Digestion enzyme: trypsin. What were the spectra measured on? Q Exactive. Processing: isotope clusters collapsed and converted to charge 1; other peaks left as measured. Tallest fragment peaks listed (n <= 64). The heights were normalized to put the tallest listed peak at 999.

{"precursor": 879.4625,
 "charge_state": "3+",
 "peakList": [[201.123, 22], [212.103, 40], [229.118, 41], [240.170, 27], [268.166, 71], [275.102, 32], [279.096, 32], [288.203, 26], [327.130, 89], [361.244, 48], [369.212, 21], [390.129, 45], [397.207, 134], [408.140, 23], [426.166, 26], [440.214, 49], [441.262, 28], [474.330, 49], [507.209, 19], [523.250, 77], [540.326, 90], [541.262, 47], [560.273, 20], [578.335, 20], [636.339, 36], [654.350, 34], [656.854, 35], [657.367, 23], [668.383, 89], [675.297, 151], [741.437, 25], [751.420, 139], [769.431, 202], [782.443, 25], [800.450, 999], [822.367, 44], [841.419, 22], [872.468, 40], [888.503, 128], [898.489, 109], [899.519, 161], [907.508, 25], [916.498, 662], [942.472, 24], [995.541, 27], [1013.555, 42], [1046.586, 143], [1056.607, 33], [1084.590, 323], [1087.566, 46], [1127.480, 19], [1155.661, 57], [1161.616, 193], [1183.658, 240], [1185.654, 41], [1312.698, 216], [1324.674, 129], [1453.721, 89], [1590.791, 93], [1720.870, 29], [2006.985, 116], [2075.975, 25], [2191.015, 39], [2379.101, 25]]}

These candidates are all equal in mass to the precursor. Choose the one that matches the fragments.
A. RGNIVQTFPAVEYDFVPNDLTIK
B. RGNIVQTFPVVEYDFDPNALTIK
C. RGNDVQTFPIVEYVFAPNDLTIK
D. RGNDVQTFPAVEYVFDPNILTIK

Option A, RGNIVQTFPAVEYDFVPNDLTIK.

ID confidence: secure, 99%
Fragment annotation: [(201.12, "internal-VE-CO"), (212.10, "internal-PN"), (229.12, "internal-VE"), (268.17, "internal-PAV"), (279.10, "internal-YD"), (327.13, "internal-PND"), (361.24, "y3"), (390.13, "internal-EYD-H2O"), (397.21, "internal-PAVE"), (408.14, "internal-EYD"), (426.17, "internal-YDF"), (440.21, "internal-PNDL"), (474.33, "y4"), (507.21, "internal-VEYD"), (540.33, "b5"), (541.26, "internal-PNDLT"), (560.27, "internal-PAVEY"), (654.35, "internal-PNDLTI"), (656.85, "b12++"), (668.38, "b6"), (675.30, "internal-PAVEYD"), (741.44, "a7"), (751.42, "b7-H2O"), (769.43, "b7"), (782.44, "y7-H2O"), (800.45, "y7"), (888.50, "a8"), (898.49, "b8-H2O"), (899.52, "y8"), (916.50, "b8"), (995.54, "b9-H2O"), (1013.56, "b9"), (1046.59, "y9"), (1084.59, "b10"), (1155.66, "a11"), (1161.62, "y10"), (1183.66, "b11"), (1312.70, "b12"), (1324.67, "y11"), (1453.72, "y12"), (1590.79, "b14"), (1720.87, "y15")]